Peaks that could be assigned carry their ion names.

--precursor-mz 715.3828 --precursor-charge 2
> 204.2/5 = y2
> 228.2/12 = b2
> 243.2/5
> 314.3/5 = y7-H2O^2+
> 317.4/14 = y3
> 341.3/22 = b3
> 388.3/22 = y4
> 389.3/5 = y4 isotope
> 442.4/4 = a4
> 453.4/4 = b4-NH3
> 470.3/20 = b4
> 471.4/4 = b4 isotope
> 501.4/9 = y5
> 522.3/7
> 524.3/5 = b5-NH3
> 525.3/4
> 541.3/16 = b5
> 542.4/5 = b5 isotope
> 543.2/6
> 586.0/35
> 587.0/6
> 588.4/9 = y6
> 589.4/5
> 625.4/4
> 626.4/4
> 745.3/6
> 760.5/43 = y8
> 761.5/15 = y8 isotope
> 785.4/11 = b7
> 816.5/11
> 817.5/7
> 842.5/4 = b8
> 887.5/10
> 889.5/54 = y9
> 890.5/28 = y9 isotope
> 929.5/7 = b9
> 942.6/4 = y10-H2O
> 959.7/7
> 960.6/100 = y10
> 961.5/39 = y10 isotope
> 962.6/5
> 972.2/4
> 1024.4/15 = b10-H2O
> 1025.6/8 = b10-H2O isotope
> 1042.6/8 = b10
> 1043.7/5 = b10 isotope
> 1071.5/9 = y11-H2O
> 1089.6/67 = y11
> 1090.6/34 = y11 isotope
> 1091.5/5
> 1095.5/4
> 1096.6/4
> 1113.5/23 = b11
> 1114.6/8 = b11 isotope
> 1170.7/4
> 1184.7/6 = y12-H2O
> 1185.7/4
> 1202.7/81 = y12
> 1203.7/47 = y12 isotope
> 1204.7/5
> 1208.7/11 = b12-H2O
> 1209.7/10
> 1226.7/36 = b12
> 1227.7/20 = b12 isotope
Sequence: NILEAEDGSIALGK (99%)
Modified residues: none
Chemical formula: C61H104N16O23
Monoisotopic mass: 1428.7460 Da
Error: +3.5 ppm
Protein match: Response regulator (B9G79_02310, A0A1Z3N4T7)
Protein's organism: Bdellovibrio bacteriovorus
Stretches of unproven order: N1-I2, G13-K14

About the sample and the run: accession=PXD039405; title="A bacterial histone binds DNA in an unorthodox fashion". Sample conditions: organism: Bdellovibrio bacteriovorus; material: cells; extract: sucrose gradient top fraction (soluble cytosolic proteins); method: LTQ Orbitrap Velos, CID, 120 min stepped gradient. The proteins had been digested by trypsin. Fragmentation mode: CID. Fragment masses are of low resolution, good to about 0.5 m/z.